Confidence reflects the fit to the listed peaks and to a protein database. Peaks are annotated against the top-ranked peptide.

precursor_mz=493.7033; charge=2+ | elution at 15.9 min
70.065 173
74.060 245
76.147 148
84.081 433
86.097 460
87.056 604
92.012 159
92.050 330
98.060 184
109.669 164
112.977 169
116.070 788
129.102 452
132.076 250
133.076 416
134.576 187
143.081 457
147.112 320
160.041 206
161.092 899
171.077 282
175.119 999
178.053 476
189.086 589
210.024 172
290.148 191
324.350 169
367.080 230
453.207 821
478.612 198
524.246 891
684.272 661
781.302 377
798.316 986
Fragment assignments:
175.119,y1
290.148,y2
453.207,y3
524.246,y4
684.272,y5
798.316,y6
189.086,b2
171.077,b2-H2O
161.092,a2
74.060,Imm-T
87.056,Imm-N
Match: STNC(+57.02)AYDR - firm
Modifications: carbamidomethylation on C4
Molecular formula: C38H59N13O16S
Theoretical neutral mass: 985.3923 Da
Error: -0.3 ppm
Matched intensity: 51%
Stretches of unproven order: S1-T2

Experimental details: Experimental condition: organism: bacterioplankton community (unclassified bacteria); material: seawater, 0.2-3 µm filter fraction (free-living bacteria); setting: coastal North Sea, 1 m depth, spring phytoplankton bloom; time: sampling day 7; time of day: 9 pm (late); fraction: gel slice 20. The proteins were cleaved with trypsin. Measured on Q Exactive (HCD).